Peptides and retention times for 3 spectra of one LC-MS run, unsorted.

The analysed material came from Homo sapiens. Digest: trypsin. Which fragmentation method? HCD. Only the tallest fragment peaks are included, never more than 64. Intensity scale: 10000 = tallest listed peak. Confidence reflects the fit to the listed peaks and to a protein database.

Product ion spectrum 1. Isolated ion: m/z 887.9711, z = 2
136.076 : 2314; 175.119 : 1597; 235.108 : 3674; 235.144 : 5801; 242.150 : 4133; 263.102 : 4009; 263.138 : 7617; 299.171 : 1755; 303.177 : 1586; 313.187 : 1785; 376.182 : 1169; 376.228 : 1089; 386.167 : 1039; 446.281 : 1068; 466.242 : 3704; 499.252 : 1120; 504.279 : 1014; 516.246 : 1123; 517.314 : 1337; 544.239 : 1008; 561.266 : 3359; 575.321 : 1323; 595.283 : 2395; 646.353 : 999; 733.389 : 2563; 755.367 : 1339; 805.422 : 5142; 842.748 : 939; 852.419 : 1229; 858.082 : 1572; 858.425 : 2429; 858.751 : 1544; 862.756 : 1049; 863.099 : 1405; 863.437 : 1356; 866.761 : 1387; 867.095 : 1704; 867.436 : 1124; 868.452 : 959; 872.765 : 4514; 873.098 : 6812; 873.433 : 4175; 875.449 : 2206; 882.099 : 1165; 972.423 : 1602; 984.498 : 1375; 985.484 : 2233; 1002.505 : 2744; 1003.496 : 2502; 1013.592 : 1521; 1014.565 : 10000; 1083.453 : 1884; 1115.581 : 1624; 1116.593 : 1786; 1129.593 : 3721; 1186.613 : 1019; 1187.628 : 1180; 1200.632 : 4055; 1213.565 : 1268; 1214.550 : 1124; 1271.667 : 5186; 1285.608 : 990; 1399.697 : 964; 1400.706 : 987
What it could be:
* YVLQAADPAISQ[Deamidated]AWIK - 99%
What each peak is:
- 136.076: Imm-Y
- 235.144: a2
- 263.138: b2
- 313.187: int. LQA
- 376.228: b3
- 386.167: int. QAAD
- 446.281: y3
- 504.279: b4
- 517.314: y4
- 575.321: b5
- 646.353: b6
- 733.389: y6
- 858.425: b8
- 1014.565: y9
- 1129.593: b11
- 1200.632: y11
- 1271.667: y12
- 1399.697: y13
- 1400.706: y13 13C
RT (min): 50.3

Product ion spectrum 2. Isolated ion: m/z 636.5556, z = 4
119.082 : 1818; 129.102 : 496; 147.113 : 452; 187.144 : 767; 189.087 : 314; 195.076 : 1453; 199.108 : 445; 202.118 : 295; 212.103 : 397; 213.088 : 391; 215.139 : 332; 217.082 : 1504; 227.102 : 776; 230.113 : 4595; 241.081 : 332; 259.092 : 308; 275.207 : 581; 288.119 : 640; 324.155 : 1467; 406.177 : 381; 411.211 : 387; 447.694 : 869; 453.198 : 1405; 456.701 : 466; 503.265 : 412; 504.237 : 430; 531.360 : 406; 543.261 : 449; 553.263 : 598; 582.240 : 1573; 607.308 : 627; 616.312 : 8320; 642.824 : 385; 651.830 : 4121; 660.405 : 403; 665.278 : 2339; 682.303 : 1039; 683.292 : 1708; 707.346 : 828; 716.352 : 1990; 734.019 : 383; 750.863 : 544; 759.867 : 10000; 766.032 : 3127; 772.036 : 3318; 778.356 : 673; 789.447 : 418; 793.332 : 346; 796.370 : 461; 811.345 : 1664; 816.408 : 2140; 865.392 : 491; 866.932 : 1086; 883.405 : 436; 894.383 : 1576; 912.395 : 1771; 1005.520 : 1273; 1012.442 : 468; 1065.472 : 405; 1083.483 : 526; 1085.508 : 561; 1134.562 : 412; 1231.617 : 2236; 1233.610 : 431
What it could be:
* TQPPEEETLSQ[Deamidated]APESEEEQKKK - 99%
What each peak is:
- 129.102: y1-H2O
- 147.113: y1
- 187.144: int. TL-CO
- 189.087: int. SQ[Deamidated]-CO
- 199.108: int. PE-CO
- 202.118: a2
- 212.103: b2-H2O
- 213.088: b2-NH3
- 215.139: int. TL
- 217.082: int. SQ[Deamidated]
- 227.102: int. PE
- 230.113: b2
- 241.081: int. EE-H2O
- 259.092: int. EE
- 275.207: y2
- 288.119: int. SQ[Deamidated]A
- 324.155: int. PPE
- 411.211: y10^3
- 453.198: int. PPEE
- 503.265: y8^2
- 531.360: y4
- 553.263: b5
- 582.240: int. PPEEE
- 607.308: y10-H2O^2
- 616.312: y10^2
- 642.824: y11-H2O^2
- 651.830: y11^2
- 660.405: y5
- 665.278: b6-NH3
- 682.303: b6
- 683.292: int. PPEEET
- 716.352: y12^2
- 750.863: y13-H2O^2
- 759.867: y13^2
- 772.036: y20^3
- 789.447: y6
- 793.332: b7-H2O
- 811.345: b7
- 816.408: y14^2
- 866.932: y15^2
- 894.383: b8-H2O
- 912.395: b8
- 1005.520: y8
- 1134.562: y9
- 1231.617: y10
RT (min): 31.6

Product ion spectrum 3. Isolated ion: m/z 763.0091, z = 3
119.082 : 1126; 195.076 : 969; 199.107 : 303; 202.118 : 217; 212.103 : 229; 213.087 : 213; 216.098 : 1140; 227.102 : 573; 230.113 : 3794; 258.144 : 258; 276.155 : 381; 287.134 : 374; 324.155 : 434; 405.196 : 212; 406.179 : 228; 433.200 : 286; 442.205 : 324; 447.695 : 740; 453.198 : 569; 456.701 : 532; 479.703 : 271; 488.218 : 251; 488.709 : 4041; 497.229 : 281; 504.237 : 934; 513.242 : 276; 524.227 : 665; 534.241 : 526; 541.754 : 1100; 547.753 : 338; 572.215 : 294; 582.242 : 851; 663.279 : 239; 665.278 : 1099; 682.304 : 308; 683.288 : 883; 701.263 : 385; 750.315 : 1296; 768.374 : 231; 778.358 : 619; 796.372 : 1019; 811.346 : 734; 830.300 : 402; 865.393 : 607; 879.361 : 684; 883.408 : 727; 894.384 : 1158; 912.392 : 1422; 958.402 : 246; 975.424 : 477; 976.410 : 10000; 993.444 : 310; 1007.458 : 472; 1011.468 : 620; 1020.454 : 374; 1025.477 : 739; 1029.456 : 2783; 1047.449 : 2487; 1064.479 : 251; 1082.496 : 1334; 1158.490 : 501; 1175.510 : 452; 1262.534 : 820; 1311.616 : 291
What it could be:
* TQPPEEETLSQAPESEEEQ[Deamidated]K - 99%
What each peak is:
- 199.107: int. PE-CO
- 202.118: a2
- 212.103: b2-H2O
- 213.087: b2-NH3
- 216.098: int. SQ
- 227.102: int. PE
- 230.113: b2
- 258.144: y2-H2O
- 276.155: y2
- 287.134: int. SQA
- 324.155: int. PPE
- 405.196: y3
- 453.198: int. PPEE
- 479.703: y8-H2O^2
- 488.709: y8^2
- 524.227: y9^2
- 534.241: y4
- 582.242: int. PPEEE
- 663.279: y5
- 665.278: b6-NH3
- 682.304: b6
- 683.288: int. PPEEET
- 701.263: int. PESEEE
- 750.315: y6
- 811.346: b7
- 879.361: y7
- 894.384: b8-H2O
- 912.392: b8
- 958.402: y8-H2O
- 976.410: y8
- 1020.454: y18-H2O^2
- 1025.477: b9
- 1029.456: y18^2
- 1047.449: y9
- 1175.510: y10
- 1262.534: y11
- 1311.616: b12
RT (min): 33.8